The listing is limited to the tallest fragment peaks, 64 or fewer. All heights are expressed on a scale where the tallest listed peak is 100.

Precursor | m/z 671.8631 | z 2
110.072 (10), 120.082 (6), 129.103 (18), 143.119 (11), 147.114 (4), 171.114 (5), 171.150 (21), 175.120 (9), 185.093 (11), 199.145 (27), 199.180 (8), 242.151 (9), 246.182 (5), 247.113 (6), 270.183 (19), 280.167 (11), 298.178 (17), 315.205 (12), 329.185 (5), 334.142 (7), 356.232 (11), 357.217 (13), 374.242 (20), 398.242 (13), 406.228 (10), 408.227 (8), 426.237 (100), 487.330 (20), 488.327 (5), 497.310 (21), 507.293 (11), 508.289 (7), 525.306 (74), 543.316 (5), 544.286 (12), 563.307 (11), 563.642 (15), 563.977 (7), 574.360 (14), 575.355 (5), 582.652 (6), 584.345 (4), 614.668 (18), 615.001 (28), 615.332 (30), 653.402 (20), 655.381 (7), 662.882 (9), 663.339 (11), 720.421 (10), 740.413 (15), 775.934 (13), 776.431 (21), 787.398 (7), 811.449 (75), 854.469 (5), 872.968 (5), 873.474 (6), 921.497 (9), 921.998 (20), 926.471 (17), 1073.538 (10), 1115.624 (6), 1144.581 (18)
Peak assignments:
175.120	y1
544.286	y5
615.332	y6
811.449	y8
406.228	y8^2
926.471	y9
1073.538	y10
1144.581	y11
199.145	b2
270.183	b3
171.150	a2
663.339	prec-NH3^2
334.142	AFD internal
120.082	F immonium
ID: VVAFDPVAGPNTR
Confidence in the match: confident, 99%
Could also be: none found
Mods: none; Formula: C60H95N17O18; Theoretical neutral mass: 1341.7041 Da; Matched intensity: 28%; Bonds covered: 7 of 12; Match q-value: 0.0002; Protein match: UDP-glucose 6-dehydrogenase (C3Y92_12650, A0A4P6I2H5); Residues: 354-366; Residues the ladder does not order: P6-V7, G9-T12

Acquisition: Experimental condition: material: cells; genotype: wild type; treatment: electron donor: ethanol; dose: 20 mM; medium: sulfate basal medium with cobalt and vitamin B12; time: mid-exponential phase. Proteins were subjected to digestion with trypsin. These are HCD spectra acquired on Orbitrap Exploris 480.